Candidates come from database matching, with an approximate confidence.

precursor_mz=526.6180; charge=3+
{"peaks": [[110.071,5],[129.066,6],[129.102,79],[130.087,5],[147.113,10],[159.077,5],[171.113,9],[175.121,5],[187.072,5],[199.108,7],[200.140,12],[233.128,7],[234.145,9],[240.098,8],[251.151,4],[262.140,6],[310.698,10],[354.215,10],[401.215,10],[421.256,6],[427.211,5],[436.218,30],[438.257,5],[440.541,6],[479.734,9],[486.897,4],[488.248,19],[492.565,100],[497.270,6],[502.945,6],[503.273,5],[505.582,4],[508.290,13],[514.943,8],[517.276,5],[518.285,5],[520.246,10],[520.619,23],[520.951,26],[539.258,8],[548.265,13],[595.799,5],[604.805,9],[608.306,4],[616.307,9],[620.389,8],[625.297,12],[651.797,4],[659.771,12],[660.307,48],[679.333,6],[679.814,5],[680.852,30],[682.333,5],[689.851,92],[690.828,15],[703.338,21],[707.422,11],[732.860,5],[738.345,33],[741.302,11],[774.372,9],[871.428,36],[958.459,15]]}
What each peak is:
y1 +R: 175.121
y3 +PE: 401.215
y4 +S: 488.248
y5 +Q: 616.307
y6 +S: 703.338
y7 +A: 774.372
y8 +P: 871.428
y8++: 436.218
y9 +S: 958.459
y9++: 479.734
y10++ +H: 548.265
y11++ +L: 604.805
y13++ +GI: 689.851
b2 +AK: 200.140
b6: 620.389
b6++: 310.698
b7 +S: 707.422
b7++: 354.215
b9++ +PA: 438.257
y8-H2O++: 427.211
y10-H2O++: 539.258
y11-H2O++: 595.799
y13-H2O++: 680.852
p-H2O+++: 520.619
int. AS: 159.077
int. GI: 171.113
int. LH: 251.151
int. GILH: 421.256
immonium H: 110.071
p-H2O+++ 13C: 520.951
Likeliest peptide: AKGILHSPASQSPER, probability 99%
Modifications: none
Molecular formula: C67H112N22O22
Calculated monoisotopic mass: 1576.8322 Da
Matched intensity: 49%
Backbone bonds with an ion: 11 of 14
Neutral mass: 1576.832 Da
Residues whose order the peaks leave open: A1-K2, G3-I4, P13-E14

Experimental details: Recorded for this sample: run type: standard. Ion dissociation was performed by HCD. No biological sample was used; the peptides were synthesised.